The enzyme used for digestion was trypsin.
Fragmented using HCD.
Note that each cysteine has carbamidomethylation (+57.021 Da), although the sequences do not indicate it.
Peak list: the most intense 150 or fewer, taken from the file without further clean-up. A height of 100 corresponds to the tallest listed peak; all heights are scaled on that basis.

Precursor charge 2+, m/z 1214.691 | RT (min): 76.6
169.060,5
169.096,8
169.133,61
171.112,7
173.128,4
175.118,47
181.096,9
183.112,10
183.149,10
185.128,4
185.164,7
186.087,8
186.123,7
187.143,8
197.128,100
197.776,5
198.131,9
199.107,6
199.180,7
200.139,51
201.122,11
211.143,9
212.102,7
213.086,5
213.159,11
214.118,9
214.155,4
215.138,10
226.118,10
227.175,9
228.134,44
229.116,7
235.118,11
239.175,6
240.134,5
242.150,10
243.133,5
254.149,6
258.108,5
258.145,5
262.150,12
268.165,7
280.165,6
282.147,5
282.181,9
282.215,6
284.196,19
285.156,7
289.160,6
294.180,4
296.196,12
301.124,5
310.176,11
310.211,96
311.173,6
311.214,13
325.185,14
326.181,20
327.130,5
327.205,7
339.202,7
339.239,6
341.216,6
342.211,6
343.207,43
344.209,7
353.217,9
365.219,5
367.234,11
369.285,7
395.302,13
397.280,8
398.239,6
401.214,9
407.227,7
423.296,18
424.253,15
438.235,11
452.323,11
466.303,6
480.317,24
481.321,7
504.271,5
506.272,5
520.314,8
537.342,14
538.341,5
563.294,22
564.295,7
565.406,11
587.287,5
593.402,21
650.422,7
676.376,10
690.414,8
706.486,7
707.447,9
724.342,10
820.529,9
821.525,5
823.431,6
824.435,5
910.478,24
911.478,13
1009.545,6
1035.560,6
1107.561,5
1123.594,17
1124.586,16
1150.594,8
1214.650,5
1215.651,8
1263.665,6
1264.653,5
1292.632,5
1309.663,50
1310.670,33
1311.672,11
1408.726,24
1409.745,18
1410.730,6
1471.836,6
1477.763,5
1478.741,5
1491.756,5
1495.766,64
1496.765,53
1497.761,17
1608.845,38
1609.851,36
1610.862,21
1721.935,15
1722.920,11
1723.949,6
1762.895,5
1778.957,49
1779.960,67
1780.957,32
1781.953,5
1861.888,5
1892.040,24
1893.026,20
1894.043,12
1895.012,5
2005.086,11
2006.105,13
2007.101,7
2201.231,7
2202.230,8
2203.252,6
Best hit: NIPVLLGLLSVWNVSFLGYPAR (0.99)
Bond coverage: 18 of 21
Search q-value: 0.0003
Neutral mass: 2427.367 Da
Residues whose order the peaks leave open: N1-I2, S15-F16, P20-A21
Peak labels:
175.118  y1
343.207  y3
506.272  y4
563.294  y5
676.376  y6
910.478  y8
1009.545  y9
1123.594  y10
1309.663  y11
1408.726  y12
1495.766  y13
1608.845  y14
1721.935  y15
1778.957  y16
1892.040  y17
2201.231  y20
228.134  b2
325.185  b3
424.253  b4
537.342  b5
650.422  b6
707.447  b7
820.529  b8
326.181  y3-NH3
1292.632  y11-NH3
1477.763  y13-H2O
1478.741  y13-NH3
407.227  b4-NH3
520.314  b5-NH3
690.414  b7-NH3
200.139  a2
169.096  internal PA
169.133  internal PV-CO
171.112  internal LG
173.128  internal LS-CO
183.112  internal LS-H2O
183.149  internal IP-CO
185.164  internal VL-CO
186.123  internal NV-CO
197.128  internal PV
199.180  internal LL-CO
201.122  internal LS
211.143  internal IP
213.159  internal VL
214.118  internal NV
227.175  internal LL
284.196  internal LLG
310.211  internal IPV
397.280  internal LLGL
423.296  internal IPVL
480.317  internal PVLLG
593.402  internal PVLLGL
198.131  internal PV M+1
311.214  internal IPV M+1
344.209  y3 M+1
481.321  internal PVLLG M+1
538.341  b5 M+1
564.295  y5 M+1
821.525  b8 M+1
911.478  y8 M+1
1310.670  y11 M+1
1311.672  y11 M+2
1496.765  y13 M+1
1497.761  y13 M+2
1609.851  y14 M+1
1610.862  y14 M+2
1779.960  y16 M+1
1780.957  y16 M+2
1781.953  y16 M+3
2202.230  y20 M+1
2203.252  y20 M+2